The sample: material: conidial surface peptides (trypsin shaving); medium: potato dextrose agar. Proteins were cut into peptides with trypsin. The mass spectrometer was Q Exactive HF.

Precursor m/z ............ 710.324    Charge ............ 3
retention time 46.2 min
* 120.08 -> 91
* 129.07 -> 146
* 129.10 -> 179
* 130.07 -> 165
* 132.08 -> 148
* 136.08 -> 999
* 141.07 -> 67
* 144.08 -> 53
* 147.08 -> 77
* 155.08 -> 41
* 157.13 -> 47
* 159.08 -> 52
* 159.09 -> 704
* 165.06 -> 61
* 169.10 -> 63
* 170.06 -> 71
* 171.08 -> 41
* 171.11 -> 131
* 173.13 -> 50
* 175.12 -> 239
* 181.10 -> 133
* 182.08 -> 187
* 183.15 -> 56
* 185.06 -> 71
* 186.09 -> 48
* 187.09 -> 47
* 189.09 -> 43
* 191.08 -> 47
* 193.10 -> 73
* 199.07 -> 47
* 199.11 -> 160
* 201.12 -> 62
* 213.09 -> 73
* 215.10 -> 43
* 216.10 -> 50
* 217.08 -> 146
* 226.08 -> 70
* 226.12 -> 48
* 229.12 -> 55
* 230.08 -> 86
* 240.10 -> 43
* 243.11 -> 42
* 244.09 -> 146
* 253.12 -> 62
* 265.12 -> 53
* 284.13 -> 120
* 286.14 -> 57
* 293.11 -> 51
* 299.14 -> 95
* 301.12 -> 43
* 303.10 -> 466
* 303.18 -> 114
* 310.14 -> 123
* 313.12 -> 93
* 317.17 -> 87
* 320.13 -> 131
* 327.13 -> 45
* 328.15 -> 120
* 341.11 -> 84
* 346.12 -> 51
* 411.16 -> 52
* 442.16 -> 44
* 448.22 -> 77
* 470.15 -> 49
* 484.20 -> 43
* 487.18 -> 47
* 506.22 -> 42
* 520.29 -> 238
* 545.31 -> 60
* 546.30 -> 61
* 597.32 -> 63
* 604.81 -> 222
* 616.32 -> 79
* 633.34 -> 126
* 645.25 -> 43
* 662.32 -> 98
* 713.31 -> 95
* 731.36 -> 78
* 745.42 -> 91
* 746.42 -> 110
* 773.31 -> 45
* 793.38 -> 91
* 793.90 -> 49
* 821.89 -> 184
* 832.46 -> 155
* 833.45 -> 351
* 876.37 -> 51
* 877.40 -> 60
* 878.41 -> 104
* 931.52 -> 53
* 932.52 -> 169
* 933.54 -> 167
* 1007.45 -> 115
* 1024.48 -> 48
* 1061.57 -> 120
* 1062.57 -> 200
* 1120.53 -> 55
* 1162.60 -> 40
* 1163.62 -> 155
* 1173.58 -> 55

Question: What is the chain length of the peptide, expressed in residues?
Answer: Its length is 19 residues.

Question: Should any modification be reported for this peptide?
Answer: No modifications to list.

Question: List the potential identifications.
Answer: AGDNEGYVDAIEFDTNRSR
ID confidence: 99%

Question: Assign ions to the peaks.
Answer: Imm-F at 120.08, b2 at 129.07, Imm-Y at 136.08, y1 at 175.12, a3 at 216.10, b3-H2O at 226.08, b3 at 244.09, internal VDA at 286.14, y5²⁺ at 317.17, b4-NH3 at 341.11, y7²⁺ at 448.22, b5-NH3 at 470.15, b5 at 487.18, y10²⁺ at 604.81, y5-NH3 at 616.32, y5 at 633.34, y11²⁺ at 662.32, y13²⁺ at 793.38, y14²⁺ at 821.89, y7-NH3 at 878.41, y8-NH3 at 1007.45, y8 at 1024.48, y9-NH3 at 1120.53

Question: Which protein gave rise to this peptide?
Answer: Griffithsin (ALT_9047, A0AAN4PT51, Aspergillus lentulus), residues 87 to 105.